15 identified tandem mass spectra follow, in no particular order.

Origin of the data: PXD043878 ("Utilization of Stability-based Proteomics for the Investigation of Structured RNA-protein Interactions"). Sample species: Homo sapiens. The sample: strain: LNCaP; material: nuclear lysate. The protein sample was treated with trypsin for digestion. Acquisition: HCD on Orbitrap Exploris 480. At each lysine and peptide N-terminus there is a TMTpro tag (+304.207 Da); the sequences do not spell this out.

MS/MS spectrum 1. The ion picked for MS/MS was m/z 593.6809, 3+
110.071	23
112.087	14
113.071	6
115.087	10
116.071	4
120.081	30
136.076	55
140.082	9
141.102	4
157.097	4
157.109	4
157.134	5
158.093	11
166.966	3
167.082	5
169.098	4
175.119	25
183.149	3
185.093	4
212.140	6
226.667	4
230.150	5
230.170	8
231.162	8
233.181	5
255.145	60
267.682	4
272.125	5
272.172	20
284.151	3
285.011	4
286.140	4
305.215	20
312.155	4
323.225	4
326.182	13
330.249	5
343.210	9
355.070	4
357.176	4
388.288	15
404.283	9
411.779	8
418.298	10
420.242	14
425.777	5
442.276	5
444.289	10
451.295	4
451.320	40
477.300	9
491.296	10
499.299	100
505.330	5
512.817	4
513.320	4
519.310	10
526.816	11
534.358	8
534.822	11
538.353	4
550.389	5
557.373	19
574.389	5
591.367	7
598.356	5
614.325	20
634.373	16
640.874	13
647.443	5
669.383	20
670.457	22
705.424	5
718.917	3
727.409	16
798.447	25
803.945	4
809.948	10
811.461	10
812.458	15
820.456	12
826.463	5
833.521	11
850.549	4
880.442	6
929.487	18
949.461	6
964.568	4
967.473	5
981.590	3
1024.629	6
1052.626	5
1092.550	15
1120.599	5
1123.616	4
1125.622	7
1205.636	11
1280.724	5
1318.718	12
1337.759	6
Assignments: 175.119: y1, 272.172: y2, 343.210: y3, 442.276: y4, 499.299: y5, 614.325: y6, 727.409: y7, 798.447: y8, 929.487: y9, 1092.550: y10, 1205.636: y11, 1318.718: y12, 231.162: b1++, 850.549: b4, 425.777: b4++, 981.590: b5, 491.296: b5++, 1052.626: b6, 526.816: b6++, 640.874: b8++, 1337.759: b9, 669.383: b9++, 718.917: b10++, 157.109: y1-H2O, 158.093: y1-NH3, 255.145: y2-NH3, 326.182: y3-NH3, 557.373: b2-NH3, 670.457: b3-NH3, 833.521: b4-NH3, 964.568: b5-NH3, 1024.629: a6, 141.102: int. AP-CO, 157.097: int. GV, 169.098: int. AP, 272.125: int. DGV, 286.140: int. IDG, 357.176: int. AIDG, 112.087: imm. R-NH3, 136.076: imm. Y, 305.215: tag ion
Call: RLLYMAIDGVAPR - high
Mass error: +0.6 ppm
Bond coverage: 12 of 12
Taxon: Homo sapiens

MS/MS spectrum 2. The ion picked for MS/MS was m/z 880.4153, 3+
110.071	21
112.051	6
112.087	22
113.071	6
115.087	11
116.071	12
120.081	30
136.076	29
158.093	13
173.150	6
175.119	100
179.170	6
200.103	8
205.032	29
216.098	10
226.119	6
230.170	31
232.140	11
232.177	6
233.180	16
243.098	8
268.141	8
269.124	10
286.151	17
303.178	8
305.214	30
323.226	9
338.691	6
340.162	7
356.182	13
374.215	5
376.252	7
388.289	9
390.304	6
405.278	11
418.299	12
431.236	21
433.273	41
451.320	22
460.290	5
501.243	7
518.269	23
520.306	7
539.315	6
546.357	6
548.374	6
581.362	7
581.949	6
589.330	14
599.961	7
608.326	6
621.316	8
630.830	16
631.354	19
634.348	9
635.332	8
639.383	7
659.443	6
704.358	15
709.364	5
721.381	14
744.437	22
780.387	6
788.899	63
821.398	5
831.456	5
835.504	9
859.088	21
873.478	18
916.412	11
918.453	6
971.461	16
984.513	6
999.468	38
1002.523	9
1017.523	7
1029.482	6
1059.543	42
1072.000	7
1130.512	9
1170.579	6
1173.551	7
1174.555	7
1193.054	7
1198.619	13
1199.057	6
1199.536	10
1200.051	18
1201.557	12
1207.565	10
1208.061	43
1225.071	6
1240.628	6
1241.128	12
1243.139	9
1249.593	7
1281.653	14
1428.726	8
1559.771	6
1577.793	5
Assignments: 175.119: y1, 303.178: y2, 374.215: y3, 431.236: y4, 518.269: y5, 631.354: y6, 744.437: y7, 873.478: y8, 1002.523: y9, 1059.543: y10, 608.326: y11++, 433.273: b1, 520.306: b2, 634.348: b3, 721.381: b4, 999.468: b6, 1130.512: b7, 158.093: y1-NH3, 286.151: y2-NH3, 501.243: y5-NH3, 984.513: y9-H2O, 1198.619: y11-NH3, 704.358: b4-NH3, 405.278: a1, 859.088: precursor-CH4SO+++, 216.098: int. SGA, 112.087: imm. R-NH3, 120.081: imm. F, 136.076: imm. Y, 305.214: tag ion
Call: QSNSYDMFM(ox)RGEEILSGAQR - fairly high; alternatively QSNSYDM(ox)FMRGEEILSGAQR - very low
Positional isomers that this scan does not fully resolve.
Mass error: -7.6 ppm
Bond coverage: 17 of 19
Taxon: Homo sapiens

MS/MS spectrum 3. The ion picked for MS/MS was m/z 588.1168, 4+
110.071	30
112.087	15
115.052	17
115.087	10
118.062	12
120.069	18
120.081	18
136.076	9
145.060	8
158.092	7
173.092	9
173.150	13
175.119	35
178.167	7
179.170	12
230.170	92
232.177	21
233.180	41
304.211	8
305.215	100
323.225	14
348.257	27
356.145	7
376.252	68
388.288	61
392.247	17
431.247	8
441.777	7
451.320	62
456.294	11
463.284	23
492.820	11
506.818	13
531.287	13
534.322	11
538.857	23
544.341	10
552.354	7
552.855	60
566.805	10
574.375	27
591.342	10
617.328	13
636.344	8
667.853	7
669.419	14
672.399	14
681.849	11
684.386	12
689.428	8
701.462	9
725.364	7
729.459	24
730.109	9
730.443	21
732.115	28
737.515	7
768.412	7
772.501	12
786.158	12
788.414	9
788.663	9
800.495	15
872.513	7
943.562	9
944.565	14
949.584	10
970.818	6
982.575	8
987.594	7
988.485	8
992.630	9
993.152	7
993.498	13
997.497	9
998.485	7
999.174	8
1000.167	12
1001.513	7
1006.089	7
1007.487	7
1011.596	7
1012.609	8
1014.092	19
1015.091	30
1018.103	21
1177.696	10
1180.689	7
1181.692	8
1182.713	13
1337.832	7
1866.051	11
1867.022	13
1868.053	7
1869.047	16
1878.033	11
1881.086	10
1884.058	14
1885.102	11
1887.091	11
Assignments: 451.320: y1, 1337.832: y6, 669.419: y6++, 737.515: b1, 456.294: b3++, 506.818: b4++, 684.386: b7++, 305.215: tag ion
Call: KSSTPEEVKK - fairly high
Mass error: -1.7 ppm
Bond coverage: 5 of 9
Taxon: Homo sapiens

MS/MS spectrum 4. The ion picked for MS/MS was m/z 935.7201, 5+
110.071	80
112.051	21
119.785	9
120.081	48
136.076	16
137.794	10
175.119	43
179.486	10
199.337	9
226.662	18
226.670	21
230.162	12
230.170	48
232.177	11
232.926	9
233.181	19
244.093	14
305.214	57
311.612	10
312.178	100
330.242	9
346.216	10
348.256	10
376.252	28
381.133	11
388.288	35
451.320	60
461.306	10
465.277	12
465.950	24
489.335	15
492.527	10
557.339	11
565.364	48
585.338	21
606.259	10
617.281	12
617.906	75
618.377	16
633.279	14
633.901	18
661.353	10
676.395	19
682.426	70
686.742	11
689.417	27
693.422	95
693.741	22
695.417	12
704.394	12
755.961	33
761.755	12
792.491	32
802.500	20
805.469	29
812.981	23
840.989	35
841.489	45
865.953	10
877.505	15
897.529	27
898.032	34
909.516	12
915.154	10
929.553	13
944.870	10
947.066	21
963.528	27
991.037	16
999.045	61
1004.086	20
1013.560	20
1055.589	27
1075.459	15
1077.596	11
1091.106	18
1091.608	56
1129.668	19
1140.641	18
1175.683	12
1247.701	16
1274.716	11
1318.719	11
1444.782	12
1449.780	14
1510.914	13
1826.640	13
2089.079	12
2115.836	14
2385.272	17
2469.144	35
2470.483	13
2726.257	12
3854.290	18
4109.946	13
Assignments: 451.320: y1, 565.364: y2, 693.422: y3, 792.491: y4, 929.553: y5, 465.277: y5++, 1129.668: y7, 1013.560: y12++, 1077.596: y13++, 1247.701: y16++, 376.252: b1, 489.335: b2, 618.377: b3, 689.417: b4, 802.500: b5, 617.906: b6++, 682.426: b7++, 1510.914: b8, 755.961: b8++, 812.981: b9++, 877.505: b10++, 963.528: b12++, 999.045: b13++, 1055.589: b14++, 1091.106: b15++, 1140.641: b16++, 676.395: y3-NH3, 1274.716: y17-NH3++, 348.256: a1, 244.093: int. NE, 110.071: imm. H, 120.081: imm. F, 305.214: tag ion
Call: AIEALKEFNEDGALAVLQQFKDSDLSHVQNK - high
Mass error: -3.6 ppm
Bond coverage: 23 of 30
Taxon: Homo sapiens

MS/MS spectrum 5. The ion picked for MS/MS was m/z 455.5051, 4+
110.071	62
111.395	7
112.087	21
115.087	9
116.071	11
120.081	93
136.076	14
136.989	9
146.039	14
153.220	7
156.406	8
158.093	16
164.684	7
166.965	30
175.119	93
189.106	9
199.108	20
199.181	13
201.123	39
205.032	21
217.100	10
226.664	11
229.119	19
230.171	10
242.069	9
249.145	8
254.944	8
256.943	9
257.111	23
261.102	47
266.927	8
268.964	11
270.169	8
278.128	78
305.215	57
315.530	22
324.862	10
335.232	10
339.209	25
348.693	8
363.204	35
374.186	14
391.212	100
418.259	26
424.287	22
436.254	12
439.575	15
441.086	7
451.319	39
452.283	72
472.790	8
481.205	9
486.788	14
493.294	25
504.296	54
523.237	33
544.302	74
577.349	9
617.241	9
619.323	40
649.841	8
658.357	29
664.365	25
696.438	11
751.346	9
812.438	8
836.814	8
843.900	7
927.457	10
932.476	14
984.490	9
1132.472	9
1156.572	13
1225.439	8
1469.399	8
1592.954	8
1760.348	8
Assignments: 175.119: y1, 278.128: y2, 391.212: y3, 504.296: y4, 619.323: y5, 984.490: y8, 452.283: b1, 418.259: b4++, 486.788: b5++, 324.862: b5+++, 544.302: b6++, 363.204: b6+++, 658.357: b8++, 158.093: y1-NH3, 261.102: y2-NH3, 374.186: y3-NH3, 649.841: b8-NH3++, 424.287: a1, 189.106: int. IC-CO, 201.123: int. DL-CO, 217.100: int. IC, 229.119: int. DL, 481.205: int. HDLD, 523.237: int. NRHD, 110.071: imm. H, 112.087: imm. R-NH3, 120.081: imm. F, 305.215: tag ion
Call: FLNRHDLDLICR - high
Mass error: +1.0 ppm
Bond coverage: 9 of 11
Taxon: Homo sapiens

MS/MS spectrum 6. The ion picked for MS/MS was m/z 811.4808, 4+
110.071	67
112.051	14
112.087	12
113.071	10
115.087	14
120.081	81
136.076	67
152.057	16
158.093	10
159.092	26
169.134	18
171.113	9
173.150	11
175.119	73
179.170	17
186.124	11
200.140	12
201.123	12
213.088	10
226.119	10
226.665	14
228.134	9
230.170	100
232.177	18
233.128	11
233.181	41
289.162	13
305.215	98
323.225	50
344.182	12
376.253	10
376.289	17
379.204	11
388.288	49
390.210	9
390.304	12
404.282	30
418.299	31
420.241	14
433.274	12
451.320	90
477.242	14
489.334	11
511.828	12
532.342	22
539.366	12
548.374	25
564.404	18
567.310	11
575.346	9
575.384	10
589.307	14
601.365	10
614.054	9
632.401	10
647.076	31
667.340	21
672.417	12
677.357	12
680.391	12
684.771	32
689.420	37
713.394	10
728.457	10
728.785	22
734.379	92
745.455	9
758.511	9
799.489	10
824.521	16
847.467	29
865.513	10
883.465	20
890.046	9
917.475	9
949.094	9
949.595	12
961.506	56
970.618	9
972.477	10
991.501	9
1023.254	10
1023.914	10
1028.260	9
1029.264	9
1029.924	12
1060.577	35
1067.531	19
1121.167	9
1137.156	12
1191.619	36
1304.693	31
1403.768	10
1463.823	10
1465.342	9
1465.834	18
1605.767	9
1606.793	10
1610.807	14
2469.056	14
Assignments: 175.119: y1, 289.162: y3, 390.210: y4, 477.242: y5, 677.357: y7, 734.379: y8, 847.467: y9, 961.506: y10, 1060.577: y11, 1191.619: y12, 1304.693: y13, 1403.768: y14, 404.282: b1, 532.342: b2, 539.366: b4++, 614.054: b8+++, 647.076: b9+++, 684.771: b10+++, 728.457: b11+++, 799.489: b13+++, 158.093: y1-NH3, 376.289: a1, 112.087: imm. R-NH3, 305.215: tag ion, 728.785: b11+++ isotope
Call: VQKLSKNEVLMVNIGSLSTGGR - high
Mass error: -1.9 ppm
Bond coverage: 15 of 21

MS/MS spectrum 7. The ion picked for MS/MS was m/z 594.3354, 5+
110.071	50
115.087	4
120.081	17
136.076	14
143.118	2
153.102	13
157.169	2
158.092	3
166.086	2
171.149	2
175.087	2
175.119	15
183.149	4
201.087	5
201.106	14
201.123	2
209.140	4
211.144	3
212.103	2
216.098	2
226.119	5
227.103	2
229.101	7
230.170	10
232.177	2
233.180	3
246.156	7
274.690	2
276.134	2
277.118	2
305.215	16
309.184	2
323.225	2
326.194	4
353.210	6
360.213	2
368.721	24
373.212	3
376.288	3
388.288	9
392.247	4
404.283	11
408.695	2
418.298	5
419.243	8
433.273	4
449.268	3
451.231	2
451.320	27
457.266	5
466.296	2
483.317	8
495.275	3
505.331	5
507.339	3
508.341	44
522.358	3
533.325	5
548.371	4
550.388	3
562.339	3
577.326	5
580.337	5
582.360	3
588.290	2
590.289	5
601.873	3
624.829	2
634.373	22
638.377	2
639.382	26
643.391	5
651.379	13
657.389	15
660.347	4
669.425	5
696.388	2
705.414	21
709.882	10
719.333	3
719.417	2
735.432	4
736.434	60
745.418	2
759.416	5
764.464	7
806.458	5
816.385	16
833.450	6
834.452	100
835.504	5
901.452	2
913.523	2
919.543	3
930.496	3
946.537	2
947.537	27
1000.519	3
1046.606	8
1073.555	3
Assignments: 175.119: y1, 419.243: y3, 624.829: y11++, 660.347: y12++, 709.882: y13++, 759.416: y14++, 483.317: b3++, 657.389: b6++, 158.092: y1-NH3, 1073.555: y9-NH3, 110.071: imm. H, 120.081: imm. F, 136.076: imm. Y, 305.215: tag ion
Call: KLDYGQHVVAGTPGRVFDMIR - fairly high
Mass error: -0.1 ppm
Bond coverage: 8 of 20
Taxon: Homo sapiens

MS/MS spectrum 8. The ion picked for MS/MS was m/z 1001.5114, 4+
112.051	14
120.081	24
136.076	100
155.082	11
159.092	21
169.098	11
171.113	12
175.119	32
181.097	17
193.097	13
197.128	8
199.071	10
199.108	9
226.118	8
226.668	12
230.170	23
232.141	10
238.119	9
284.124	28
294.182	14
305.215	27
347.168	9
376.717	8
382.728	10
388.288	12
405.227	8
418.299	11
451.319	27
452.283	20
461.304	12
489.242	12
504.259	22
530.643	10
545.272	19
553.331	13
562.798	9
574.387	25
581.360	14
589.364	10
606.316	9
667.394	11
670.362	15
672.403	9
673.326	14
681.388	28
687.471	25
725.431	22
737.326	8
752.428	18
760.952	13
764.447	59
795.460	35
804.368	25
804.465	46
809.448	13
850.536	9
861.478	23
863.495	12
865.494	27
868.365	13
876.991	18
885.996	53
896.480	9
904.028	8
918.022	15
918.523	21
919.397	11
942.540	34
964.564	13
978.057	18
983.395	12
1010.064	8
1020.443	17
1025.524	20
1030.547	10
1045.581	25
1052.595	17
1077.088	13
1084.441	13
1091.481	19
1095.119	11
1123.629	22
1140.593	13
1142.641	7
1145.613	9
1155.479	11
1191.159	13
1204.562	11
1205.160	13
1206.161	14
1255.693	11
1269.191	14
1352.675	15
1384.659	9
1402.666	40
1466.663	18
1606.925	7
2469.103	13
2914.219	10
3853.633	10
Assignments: 175.119: y1, 737.326: y6, 868.365: y7, 983.395: y8, 1084.441: y9, 1155.479: y10, 1466.663: y13, 452.283: b1, 553.331: b2, 681.388: b3, 752.428: b4, 809.448: b5, 896.480: b6, 1025.524: b7, 861.478: b14++, 918.022: b15++, 1010.064: b17++, 1045.581: b18++, 1095.119: b19++, 1123.629: b20++, 1205.160: b21++, 1269.191: b22++, 673.326: y6-CH4SO, 804.368: y7-CH4SO, 919.397: y8-CH4SO, 1020.443: y9-CH4SO, 1091.481: y10-CH4SO, 1204.562: y11-CH4SO, 1402.666: y13-CH4SO, 1352.675: y25-NH3++, 120.081: imm. F, 136.076: imm. Y, 305.215: tag ion, 918.523: b15++ isotope
Call: FTQAGSEVSALLGRIPSAVGYQPTLATDMGTM(ox)QER - fairly high
Mass error: +0.3 ppm
Bond coverage: 21 of 34
Taxon: Homo sapiens

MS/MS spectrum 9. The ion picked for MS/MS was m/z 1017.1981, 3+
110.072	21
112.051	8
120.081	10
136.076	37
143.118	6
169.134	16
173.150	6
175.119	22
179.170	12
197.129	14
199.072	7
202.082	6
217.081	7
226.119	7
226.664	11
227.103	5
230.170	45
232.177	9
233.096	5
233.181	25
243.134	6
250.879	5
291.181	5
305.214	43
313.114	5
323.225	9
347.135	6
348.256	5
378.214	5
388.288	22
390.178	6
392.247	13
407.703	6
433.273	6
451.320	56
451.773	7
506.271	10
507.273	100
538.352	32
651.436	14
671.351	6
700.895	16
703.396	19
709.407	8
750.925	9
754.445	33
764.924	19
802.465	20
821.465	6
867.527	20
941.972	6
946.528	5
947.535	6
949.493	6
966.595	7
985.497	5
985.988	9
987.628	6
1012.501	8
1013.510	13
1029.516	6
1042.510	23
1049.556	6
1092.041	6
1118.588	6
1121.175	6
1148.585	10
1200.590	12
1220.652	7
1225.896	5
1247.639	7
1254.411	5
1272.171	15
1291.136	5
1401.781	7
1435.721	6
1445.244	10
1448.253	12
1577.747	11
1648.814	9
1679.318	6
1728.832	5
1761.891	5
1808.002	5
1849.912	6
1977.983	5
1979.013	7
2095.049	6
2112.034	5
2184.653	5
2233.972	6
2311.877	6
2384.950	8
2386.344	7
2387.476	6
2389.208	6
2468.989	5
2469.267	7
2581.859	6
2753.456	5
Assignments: 451.320: y1, 538.352: y2, 651.436: y3, 754.445: y4, 867.527: y5, 966.595: y6, 1272.171: y20++, 392.247: b1, 507.273: b2, 703.396: b4, 802.465: b5, 941.972: b14++, 1042.510: b16++, 1092.041: b17++, 1148.585: b18++, 1291.136: b21-H2O++, 506.271: int. VSYR, 136.076: imm. Y, 305.214: tag ion
Call: SDPVVSYRETVSEESNVLCLSK - high
Mass error: -6.9 ppm
Bond coverage: 11 of 21
Taxon: Homo sapiens

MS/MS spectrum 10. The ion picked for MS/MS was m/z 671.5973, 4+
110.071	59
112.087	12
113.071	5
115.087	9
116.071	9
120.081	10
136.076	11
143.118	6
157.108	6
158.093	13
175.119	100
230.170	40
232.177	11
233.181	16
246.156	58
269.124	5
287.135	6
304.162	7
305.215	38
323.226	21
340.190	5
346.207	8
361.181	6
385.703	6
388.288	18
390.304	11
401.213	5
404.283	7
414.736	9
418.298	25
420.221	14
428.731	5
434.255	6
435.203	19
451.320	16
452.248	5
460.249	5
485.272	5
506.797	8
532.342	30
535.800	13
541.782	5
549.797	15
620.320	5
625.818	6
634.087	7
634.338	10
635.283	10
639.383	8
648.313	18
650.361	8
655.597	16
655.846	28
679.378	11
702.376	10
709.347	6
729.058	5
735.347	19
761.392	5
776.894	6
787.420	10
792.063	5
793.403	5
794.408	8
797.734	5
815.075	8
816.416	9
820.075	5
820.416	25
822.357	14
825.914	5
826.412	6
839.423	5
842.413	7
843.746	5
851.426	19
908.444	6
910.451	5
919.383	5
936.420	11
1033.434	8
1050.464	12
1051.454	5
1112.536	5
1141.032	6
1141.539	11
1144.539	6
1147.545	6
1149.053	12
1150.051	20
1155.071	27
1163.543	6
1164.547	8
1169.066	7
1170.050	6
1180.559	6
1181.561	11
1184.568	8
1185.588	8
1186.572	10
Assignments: 175.119: y1, 304.162: y2, 435.203: y3, 635.283: y5, 793.403: y10++, 434.255: b1, 428.731: b4++, 485.272: b5++, 549.797: b6++, 157.108: y1-H2O, 158.093: y1-NH3, 287.135: y2-NH3, 702.376: b3-NH3, 420.221: b4-NH3++, 655.597: precursor-CH4SO++++, 110.071: imm. H, 112.087: imm. R-NH3, 305.215: tag ion, 655.846: precursor-CH4SO++++ isotope
Call: EREHLEM(ox)ELEKAEMER - high
Mass error: -0.1 ppm
Bond coverage: 8 of 15
Taxon: Homo sapiens

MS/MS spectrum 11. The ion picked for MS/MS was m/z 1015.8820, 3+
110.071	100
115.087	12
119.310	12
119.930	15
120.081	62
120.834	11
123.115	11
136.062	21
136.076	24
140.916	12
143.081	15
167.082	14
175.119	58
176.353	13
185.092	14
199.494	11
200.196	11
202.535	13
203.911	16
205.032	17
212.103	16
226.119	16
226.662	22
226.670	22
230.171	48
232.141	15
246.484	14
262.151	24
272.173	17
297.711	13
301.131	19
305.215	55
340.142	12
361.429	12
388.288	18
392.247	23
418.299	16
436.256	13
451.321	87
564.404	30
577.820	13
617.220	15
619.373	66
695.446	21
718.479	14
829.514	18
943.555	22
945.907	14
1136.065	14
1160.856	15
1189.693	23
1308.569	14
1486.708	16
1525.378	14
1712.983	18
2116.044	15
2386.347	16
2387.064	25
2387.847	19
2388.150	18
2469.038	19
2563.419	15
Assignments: 451.321: y1, 564.404: y2, 695.446: y3, 392.247: b1, 619.373: b3, 829.514: b5, 943.555: b7, 1189.693: b9, 110.071: imm. H, 120.081: imm. F, 136.076: imm. Y, 305.215: tag ion
Call: SINPLGGFVHYGEVTNDFVMLK - fairly high
Mass error: -1.6 ppm
Bond coverage: 8 of 21
Taxon: Homo sapiens

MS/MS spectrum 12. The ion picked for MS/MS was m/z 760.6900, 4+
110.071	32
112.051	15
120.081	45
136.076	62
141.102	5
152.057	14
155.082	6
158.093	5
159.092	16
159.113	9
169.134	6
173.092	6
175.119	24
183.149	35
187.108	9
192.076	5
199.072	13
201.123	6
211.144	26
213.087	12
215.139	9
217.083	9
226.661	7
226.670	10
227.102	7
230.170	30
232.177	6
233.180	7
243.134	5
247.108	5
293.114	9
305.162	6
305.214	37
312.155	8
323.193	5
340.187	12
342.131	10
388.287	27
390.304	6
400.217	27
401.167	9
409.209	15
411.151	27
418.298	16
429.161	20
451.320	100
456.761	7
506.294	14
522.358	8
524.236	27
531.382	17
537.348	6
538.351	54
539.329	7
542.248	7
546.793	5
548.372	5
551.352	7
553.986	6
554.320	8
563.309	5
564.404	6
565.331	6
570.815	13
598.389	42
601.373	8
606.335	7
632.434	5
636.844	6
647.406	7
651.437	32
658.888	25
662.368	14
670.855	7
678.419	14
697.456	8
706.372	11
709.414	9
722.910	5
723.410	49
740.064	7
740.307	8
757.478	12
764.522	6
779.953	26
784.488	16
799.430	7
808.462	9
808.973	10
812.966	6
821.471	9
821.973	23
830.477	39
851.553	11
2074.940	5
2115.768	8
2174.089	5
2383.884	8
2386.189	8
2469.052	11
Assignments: 451.320: y1, 598.389: y2, 697.456: y3, 784.488: y4, 601.373: b5++, 658.888: b6++, 723.410: b7++, 779.953: b8++, 830.477: b9++, 821.471: b9-H2O++, 340.187: int. PIE, 120.081: imm. F, 136.076: imm. Y, 305.214: tag ion
Call: VKTYTDELTPIESAVSVFK - high
Mass error: -1.7 ppm
Bond coverage: 9 of 18
Taxon: Homo sapiens

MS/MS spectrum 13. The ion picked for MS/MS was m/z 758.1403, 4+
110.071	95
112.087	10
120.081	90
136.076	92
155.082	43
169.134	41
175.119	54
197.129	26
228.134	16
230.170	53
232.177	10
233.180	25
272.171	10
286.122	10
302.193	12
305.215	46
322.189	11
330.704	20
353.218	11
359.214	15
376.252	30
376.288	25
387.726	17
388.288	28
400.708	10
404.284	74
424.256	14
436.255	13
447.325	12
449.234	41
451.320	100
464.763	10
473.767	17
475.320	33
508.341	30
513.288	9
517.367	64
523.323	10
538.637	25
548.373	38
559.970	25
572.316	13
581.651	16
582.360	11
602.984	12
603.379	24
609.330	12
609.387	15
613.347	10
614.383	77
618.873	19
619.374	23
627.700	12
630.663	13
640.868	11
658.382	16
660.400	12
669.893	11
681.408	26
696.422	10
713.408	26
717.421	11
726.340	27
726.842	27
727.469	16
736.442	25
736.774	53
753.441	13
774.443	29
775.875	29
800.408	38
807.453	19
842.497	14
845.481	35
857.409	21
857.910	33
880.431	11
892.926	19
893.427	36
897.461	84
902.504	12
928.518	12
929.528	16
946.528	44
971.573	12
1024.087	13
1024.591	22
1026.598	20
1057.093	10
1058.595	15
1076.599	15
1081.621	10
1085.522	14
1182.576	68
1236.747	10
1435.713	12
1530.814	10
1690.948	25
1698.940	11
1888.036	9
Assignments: 451.320: y1, 614.383: y2, 727.469: y3, 842.497: y4, 929.528: y5, 1076.599: y6, 613.347: b7++, 669.893: b8++, 713.408: b9++, 559.970: b11+++, 602.984: b12+++, 1058.595: y6-H2O, 424.256: a1, 110.071: imm. H, 112.087: imm. R-NH3, 120.081: imm. F, 136.076: imm. Y, 305.215: tag ion
Call: M(ox)IIYRDLISHDEM(ox)FSDIYK - high
Mass error: -7.1 ppm
Bond coverage: 11 of 18
Taxon: Homo sapiens

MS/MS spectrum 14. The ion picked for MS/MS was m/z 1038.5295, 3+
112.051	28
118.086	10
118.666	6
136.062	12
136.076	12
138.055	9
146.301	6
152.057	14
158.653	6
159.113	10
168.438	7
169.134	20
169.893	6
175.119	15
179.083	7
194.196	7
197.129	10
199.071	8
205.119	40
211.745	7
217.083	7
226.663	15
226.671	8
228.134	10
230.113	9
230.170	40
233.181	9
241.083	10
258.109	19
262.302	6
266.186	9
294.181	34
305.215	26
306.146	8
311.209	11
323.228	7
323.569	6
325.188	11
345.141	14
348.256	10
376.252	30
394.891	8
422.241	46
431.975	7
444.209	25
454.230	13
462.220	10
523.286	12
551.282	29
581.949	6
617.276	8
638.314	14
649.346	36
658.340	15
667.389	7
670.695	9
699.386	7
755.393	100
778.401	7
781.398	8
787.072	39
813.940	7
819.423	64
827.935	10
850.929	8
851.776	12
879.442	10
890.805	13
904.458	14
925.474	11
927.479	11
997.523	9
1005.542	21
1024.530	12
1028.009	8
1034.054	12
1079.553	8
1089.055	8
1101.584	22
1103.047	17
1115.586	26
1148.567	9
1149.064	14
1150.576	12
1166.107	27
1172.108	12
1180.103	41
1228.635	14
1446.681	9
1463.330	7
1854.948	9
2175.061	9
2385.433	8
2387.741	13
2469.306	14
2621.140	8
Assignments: 118.086: y1, 205.119: y2, 462.220: y4, 658.340: y6, 755.393: y7, 1446.681: y13, 376.252: b1, 649.346: b4, 778.401: b5, 879.442: b6, 1005.542: b14++, 1034.054: b15++, 1115.586: b16++, 1180.103: b17++, 1228.635: b18++, 444.209: y4-H2O, 348.256: a1, 230.113: int. TGA, 294.181: int. PPV, 325.188: int. PVQ, 345.141: int. QES, 422.241: int. PPVQ, 454.230: int. PVQE, 551.282: int. PPVQE, 638.314: int. PPVQES, 136.076: imm. Y, 305.215: tag ion
Call: ATGDETGAKVERADGYEPPVQESV - high
Mass error: -4.6 ppm
Bond coverage: 13 of 23
Taxon: Homo sapiens

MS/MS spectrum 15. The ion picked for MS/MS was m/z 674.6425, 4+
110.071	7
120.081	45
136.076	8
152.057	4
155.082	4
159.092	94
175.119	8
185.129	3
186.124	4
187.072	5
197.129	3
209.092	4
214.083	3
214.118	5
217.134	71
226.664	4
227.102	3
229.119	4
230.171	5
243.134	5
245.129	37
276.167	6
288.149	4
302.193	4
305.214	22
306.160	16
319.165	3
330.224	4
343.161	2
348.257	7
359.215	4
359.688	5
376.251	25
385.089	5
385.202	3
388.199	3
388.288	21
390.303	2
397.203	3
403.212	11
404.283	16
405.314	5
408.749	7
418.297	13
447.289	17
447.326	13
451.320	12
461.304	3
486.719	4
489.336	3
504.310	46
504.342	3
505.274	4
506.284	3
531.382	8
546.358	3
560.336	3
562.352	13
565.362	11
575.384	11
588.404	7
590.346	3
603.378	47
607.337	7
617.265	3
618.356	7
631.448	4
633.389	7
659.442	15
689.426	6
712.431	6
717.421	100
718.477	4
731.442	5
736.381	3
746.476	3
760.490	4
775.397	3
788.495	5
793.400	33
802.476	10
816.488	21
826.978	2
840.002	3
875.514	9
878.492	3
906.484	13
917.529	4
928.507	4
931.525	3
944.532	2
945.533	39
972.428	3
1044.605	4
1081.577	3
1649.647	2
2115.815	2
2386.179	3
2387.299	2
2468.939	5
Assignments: 175.119: y1, 276.167: y2, 505.274: y4, 618.356: y5, 731.442: y6, 802.476: y7, 931.525: y8, 1044.605: y9, 506.284: b3, 607.337: b4, 736.381: b5, 793.400: b6, 906.484: b7, 775.397: b6-H2O, 878.492: a7, 305.214: tag ion
Call: SGGTEGLLAEKLEALITQTR - fairly high
Mass error: -0.1 ppm
Bond coverage: 13 of 19
Taxon: Homo sapiens